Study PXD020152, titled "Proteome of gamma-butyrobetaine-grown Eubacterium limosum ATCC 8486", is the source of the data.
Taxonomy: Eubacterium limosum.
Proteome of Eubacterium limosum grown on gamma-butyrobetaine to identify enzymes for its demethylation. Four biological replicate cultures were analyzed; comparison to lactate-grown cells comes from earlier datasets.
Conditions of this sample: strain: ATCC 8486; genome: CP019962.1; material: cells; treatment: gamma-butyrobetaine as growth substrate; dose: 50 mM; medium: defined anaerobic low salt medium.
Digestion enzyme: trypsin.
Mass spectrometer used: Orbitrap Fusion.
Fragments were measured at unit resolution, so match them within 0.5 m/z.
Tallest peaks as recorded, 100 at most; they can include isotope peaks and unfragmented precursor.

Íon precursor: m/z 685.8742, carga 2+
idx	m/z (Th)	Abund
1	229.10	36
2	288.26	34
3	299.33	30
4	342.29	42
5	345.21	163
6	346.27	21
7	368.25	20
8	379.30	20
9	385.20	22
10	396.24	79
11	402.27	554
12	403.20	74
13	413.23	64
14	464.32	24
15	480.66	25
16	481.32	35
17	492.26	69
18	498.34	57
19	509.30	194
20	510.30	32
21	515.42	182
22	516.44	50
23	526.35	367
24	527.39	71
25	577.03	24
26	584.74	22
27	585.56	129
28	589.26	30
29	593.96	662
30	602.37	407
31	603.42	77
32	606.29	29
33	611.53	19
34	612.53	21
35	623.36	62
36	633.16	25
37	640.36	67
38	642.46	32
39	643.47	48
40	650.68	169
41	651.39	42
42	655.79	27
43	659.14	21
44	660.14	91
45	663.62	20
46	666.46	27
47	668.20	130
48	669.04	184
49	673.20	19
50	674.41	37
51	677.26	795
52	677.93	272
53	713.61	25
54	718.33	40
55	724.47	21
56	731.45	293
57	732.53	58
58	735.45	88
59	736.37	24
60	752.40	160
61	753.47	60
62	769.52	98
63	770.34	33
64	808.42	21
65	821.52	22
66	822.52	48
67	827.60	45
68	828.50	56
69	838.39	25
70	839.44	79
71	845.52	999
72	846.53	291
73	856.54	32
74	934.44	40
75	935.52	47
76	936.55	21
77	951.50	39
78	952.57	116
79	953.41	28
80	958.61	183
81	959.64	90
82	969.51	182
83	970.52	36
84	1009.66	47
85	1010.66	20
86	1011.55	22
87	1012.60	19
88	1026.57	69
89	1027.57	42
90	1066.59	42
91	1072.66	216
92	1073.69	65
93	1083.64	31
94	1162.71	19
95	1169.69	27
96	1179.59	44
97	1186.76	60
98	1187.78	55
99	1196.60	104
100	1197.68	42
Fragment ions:
288.26 y2 +LR
345.21 y3 +G
402.27 y4 +G
515.42 y5 +L
602.37 y6 +S
731.45 y7 +E
845.52 y8 +N
958.61 y9 +L
1072.66 y10 +N
1186.76 y11 +N
593.96 y11^2
650.68 y12^2 +L
299.33 b3 +ALN
413.23 b4 +N
526.35 b5 +L
640.36 b6 +N
769.52 b7 +E
856.54 b8 +S
969.51 b9 +L
1026.57 b10 +G
1083.64 b11 +G
1196.60 b12 +L
396.24 b4-NH3
509.30 b5-NH3
623.36 b6-NH3
752.40 b7-NH3
838.39 b8-H2O
839.44 b8-NH3
951.50 b9-H2O
952.57 b9-NH3
1066.59 b11-NH3
1179.59 b12-NH3
677.26 precursor-H2O^2
403.20 y4 isotope
510.30 b5-NH3 isotope
516.44 y5 isotope
527.39 b5 isotope
603.42 y6 isotope
732.53 y7 isotope
753.47 b7-NH3 isotope
770.34 b7 isotope
846.53 y8 isotope
953.41 b9-NH3 isotope
959.64 y9 isotope
970.52 b9 isotope
1027.57 b10 isotope
1073.69 y10 isotope
1187.78 y11 isotope
1197.68 b12 isotope
Peptide candidates:
1. ALNNLNESLGGLR	99%
Calculated monoisotopic mass: 1369.7314 Da
Error: +1.8 ppm
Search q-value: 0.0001
Organism: Eubacterium limosum
Measured neutral mass: 1369.734 Da